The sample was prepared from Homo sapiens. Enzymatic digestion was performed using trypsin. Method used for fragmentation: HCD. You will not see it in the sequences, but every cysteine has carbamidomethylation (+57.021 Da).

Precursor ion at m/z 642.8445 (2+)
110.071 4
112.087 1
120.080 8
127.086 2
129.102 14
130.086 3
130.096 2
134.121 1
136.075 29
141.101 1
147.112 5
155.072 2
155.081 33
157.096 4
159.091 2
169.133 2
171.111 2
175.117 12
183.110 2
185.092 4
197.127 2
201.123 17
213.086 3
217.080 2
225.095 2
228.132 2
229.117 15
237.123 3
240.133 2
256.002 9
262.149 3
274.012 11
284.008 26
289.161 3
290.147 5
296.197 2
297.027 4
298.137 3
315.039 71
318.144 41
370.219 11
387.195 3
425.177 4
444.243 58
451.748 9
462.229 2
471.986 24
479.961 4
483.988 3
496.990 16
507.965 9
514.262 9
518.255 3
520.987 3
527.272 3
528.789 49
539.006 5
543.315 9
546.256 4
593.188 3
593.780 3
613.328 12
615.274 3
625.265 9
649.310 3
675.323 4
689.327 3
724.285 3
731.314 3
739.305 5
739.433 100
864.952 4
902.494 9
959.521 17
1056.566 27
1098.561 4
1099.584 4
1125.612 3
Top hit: VQ(+0.98)PGYPVVPAEK (prob. 99%)
Elemental formula: C60H93N13O18
Calculated monoisotopic mass: 1283.6762 Da
Precursor error: -1.3 ppm
Protein: A-kinase anchor protein 1, mitochondrial (AKAP1, Q92667)
Position in protein: 178-189
Taxon: Homo sapiens
Observed mass: 1283.674 Da
Explained peaks: 739.433: y7 | 444.243: y4 | 528.789: y10++ | 318.144: int PGY | 155.081: int PG | 136.075: imm. Y | 1056.566: y10 | 201.123: a2 | 959.521: y9 | 229.117: b2 | 129.102: y1-H2O | 613.328: int PGYPVV | 370.219: y7++ | 902.494: y8 | 451.748: y8++ | 514.262: int PGYPV | 543.315: y5 | 147.112: y1 | 546.256: b5 | 130.086: y1-NH3 | 518.255: a5 | 298.137: int PAE | 296.197: int PVV | 197.127: int PV | 169.133: int PV-CO | 127.086: int PG-CO